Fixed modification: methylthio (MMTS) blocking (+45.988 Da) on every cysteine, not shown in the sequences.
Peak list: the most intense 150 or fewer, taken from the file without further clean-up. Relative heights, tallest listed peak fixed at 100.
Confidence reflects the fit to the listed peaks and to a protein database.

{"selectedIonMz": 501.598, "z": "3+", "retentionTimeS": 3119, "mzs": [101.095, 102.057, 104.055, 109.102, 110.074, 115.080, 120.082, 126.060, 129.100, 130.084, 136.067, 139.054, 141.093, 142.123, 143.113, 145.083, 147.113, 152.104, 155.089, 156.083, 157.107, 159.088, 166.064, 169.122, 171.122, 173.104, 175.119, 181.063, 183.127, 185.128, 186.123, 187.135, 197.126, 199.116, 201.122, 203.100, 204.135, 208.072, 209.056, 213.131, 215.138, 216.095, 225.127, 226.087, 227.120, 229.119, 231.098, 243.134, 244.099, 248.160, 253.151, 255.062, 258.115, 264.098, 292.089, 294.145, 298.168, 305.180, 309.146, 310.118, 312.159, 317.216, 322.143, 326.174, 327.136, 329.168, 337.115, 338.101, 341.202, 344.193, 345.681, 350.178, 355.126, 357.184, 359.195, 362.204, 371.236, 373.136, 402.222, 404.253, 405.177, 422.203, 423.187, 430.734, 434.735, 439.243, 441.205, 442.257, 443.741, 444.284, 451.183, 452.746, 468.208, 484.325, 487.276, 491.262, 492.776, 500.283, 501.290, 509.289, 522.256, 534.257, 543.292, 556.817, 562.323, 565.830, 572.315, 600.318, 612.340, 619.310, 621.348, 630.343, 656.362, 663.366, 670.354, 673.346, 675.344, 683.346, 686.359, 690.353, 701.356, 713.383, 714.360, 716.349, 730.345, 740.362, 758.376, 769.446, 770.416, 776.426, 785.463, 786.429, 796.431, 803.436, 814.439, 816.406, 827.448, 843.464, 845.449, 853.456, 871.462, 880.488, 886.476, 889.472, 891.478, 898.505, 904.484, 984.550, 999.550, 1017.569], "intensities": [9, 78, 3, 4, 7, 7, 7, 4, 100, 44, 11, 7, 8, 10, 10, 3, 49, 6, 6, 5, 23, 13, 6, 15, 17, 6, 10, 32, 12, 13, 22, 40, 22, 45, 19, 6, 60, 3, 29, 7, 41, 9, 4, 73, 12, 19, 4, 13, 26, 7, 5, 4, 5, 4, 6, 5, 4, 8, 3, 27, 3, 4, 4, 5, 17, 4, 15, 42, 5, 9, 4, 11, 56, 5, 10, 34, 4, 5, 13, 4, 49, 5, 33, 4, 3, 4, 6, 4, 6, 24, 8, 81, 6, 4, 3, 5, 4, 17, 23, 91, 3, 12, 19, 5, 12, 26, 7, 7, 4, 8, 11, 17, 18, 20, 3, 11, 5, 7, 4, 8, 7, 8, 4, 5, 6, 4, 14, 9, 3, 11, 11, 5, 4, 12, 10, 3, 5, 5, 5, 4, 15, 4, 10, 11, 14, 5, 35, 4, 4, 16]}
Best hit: ENELLTLRGDGTGK
P(correct): 0.99
PTMs: none
Formula: C62H107N19O24
Intensity explained: 33%
Bonds covered: 10 of 13
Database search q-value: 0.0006
Order taken from the database: E1-E3, G9-D10
Peak assignments: a1 102.057, y1-NH3 130.084, y1 147.113, y2-H2O 186.123, y2 204.135, a2 216.095, y3 305.180, y4-H2O 344.193, y7(2+) 345.681, b3-H2O 355.126, y4 362.204, b3 373.136, y8(2+) 402.222, y9-H2O(2+) 443.741, y9(2+) 452.746, b4-H2O 468.208, LTLR internal 484.325, y10(2+) 509.289, y6 534.257, y11(2+) 565.830, y12-H2O(2+) 621.348, y7 690.353, y8 803.436, y9-H2O 886.476, y9 904.484, y10-H2O 999.550, y10 1017.569

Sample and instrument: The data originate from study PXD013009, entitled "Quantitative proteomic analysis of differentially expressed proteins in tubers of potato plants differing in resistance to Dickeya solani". Source species: Solanum tuberosum. Conditions of this sample: material: tuber tissue. Proteolysis was carried out with trypsin. MS used: Q Exactive.